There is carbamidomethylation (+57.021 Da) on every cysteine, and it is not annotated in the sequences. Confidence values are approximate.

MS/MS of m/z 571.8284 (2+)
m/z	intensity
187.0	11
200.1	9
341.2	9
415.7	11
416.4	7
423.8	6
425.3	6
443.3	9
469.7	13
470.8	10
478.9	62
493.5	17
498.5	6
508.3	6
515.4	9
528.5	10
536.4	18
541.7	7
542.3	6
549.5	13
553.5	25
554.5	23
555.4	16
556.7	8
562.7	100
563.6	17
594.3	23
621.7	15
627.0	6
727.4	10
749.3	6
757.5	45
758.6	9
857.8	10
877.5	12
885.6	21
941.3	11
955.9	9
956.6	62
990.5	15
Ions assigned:
m/z 187.0: b2
m/z 443.3: y8++
m/z 478.9: y9++
m/z 493.5: y5
m/z 528.5: y10++
m/z 549.5: b5
m/z 562.7: precursor-H2O++
m/z 594.3: y6
m/z 757.5: y7
m/z 758.6: y7 isotope
m/z 877.5: b9
m/z 885.6: y8
m/z 956.6: y9
m/z 990.5: b10
What it could be:
* SVAQYTGGIIK[+6.0201], 99%
Modified residues: a heavy SILAC label on K11; Molecular formula: C45[13C]6H85N13O16; Bonds covered: 8 of 10; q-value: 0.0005; Taxon: Mus musculus; Measured neutral mass: 1141.642 Da; Residues the ladder does not order: G7-I9

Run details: Source species: Mus musculus. Cleaved with trypsin. Instrument for these spectra: LTQ Orbitrap. Low-resolution MS/MS; allow 0.5 m/z on fragment masses.